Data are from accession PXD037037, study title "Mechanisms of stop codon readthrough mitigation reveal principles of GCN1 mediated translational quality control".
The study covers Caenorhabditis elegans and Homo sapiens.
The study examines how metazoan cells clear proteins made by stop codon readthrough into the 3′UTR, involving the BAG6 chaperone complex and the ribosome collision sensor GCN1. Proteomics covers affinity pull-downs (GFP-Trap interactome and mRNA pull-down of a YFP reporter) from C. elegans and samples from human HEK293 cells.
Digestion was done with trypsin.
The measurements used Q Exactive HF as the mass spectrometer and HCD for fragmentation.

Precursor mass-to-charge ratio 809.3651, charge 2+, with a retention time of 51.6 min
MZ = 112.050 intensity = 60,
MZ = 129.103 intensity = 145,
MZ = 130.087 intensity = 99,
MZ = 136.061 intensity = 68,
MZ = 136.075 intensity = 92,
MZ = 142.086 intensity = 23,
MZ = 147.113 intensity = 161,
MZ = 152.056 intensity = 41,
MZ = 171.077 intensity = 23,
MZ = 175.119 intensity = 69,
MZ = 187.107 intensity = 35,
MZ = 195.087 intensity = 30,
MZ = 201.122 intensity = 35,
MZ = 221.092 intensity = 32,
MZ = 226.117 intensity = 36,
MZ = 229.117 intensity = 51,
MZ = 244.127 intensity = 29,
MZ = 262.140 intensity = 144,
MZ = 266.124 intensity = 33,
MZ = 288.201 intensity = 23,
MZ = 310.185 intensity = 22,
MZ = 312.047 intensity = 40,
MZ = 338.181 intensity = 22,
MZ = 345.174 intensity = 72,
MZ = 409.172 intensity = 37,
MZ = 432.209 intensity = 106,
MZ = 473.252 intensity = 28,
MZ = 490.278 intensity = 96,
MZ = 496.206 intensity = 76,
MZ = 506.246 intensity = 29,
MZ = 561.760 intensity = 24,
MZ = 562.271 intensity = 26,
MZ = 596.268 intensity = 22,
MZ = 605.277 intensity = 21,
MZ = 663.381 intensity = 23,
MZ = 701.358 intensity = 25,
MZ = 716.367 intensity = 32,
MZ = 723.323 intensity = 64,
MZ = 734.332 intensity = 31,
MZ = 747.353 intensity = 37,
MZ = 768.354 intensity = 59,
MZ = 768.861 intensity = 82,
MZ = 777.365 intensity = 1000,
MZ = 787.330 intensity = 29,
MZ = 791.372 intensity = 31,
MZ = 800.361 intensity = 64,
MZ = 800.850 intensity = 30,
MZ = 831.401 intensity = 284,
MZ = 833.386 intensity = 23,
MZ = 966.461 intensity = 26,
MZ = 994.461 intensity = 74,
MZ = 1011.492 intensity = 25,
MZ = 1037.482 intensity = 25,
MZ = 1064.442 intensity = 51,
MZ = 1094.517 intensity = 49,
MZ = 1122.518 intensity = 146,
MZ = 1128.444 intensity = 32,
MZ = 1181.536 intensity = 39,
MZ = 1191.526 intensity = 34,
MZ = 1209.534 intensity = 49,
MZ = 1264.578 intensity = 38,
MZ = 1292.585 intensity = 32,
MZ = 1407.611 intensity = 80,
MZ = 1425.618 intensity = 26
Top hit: YGLRPEDYQSM[Oxidation]DK, confident
Formula: C69H104N18O25S
Monoisotopic mass: 1616.7141 Da
Precursor mass error: +1.0 ppm
Protein match: NADH dehydrogenase [ubiquinone] 1 beta subcomplex subunit 8, mitochondrial (ndub-8, Q9XWJ5)
Protein positions: 73-85
Taxon: Caenorhabditis elegans
Precursor neutral mass: 1616.716 Da
Peak assignments: [(147.113, "y_1+"), (262.140, "y_2+"), (409.172, "y_3+"), (496.206, "y_4+"), (787.330, "y_6+"), (1128.444, "y_9+"), (221.092, "b_2+"), (490.278, "b_4+"), (716.367, "b_6+"), (831.401, "b_7+"), (994.461, "b_8+"), (1122.518, "b_9+"), (561.760, "b_9++"), (1209.534, "b_10+"), (605.277, "b_10++"), (129.103, "y_1-H2O+"), (130.087, "y_1-NH3+"), (244.127, "y_2-H2O+"), (345.174, "y_3-CH4SO+"), (432.209, "y_4-CH4SO+"), (473.252, "b_4-NH3+"), (1191.526, "b_10-H2O+"), (596.268, "b_10-H2O++"), (1292.585, "b_11-CH4SO+"), (1407.611, "b_12-CH4SO+"), (966.461, "a_8+"), (1094.517, "a_9+"), (777.365, "precursor-CH4SO++"), (800.361, "precursor-H2O++"), (800.850, "precursor-NH3++"), (136.075, "Imm-Y")]